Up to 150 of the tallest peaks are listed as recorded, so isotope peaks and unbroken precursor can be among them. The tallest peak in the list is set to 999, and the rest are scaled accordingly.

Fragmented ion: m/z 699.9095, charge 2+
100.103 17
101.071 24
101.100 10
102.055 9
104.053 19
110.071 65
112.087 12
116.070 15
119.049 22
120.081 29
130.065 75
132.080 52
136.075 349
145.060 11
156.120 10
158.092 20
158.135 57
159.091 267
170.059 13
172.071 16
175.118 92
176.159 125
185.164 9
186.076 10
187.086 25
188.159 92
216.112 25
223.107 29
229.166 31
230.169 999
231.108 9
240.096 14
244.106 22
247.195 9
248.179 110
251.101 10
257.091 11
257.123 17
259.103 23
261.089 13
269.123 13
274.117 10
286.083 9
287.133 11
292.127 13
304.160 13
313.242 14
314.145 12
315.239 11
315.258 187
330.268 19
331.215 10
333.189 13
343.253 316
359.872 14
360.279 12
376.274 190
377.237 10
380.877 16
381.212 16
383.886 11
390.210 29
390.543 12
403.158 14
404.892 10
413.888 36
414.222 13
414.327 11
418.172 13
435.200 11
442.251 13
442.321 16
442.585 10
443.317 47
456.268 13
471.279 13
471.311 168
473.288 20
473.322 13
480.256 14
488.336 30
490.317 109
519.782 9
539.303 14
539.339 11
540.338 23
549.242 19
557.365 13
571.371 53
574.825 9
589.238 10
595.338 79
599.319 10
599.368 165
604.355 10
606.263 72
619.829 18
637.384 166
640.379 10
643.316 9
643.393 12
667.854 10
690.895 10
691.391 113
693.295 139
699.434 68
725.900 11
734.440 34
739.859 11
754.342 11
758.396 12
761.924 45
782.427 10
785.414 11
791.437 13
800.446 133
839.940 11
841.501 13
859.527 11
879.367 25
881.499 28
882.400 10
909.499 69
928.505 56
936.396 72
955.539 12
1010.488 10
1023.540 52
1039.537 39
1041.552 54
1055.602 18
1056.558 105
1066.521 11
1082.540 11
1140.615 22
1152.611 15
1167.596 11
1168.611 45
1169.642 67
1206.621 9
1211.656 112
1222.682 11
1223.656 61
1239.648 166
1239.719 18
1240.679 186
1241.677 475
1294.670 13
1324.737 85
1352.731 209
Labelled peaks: tag ion 230.169 | Imm-Y 136.075 | b1 343.253 | y1 376.274 | a1 315.258 | b2 471.311 | y3 637.384 | b3 599.368 | y4 800.446 | prec-NH3^2 691.391 | y2 490.317 | y6 1056.558 | b5 909.499 | y5 928.505 | a3 571.371 | b6 1023.540 | a2 443.317 | y6-NH3 1039.537 | Imm-F 120.081 | a5 881.499 | Imm-Q 101.071 | y2-NH3 473.288
Candidates, best first: {"[TMT6plex]-LQQYFNK[TMT6plex]": "99%"}
Formula: C60[13C]8H105N13[15N]2O16
Monoisotopic mass: 1397.8073 Da
Mass error: -2.0 ppm
Matched intensity: 44%
Bonds covered: 6 of 6
Species: Nematostella vectensis
Neutral mass: 1397.804 Da

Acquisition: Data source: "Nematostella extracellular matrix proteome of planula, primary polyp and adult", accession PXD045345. The sample was taken from Nematostella vectensis. Recorded for this sample: material: decellularized mesoglea (extracellular matrix). For digestion, trypsin was used. The experiment used Q Exactive as its mass spectrometer.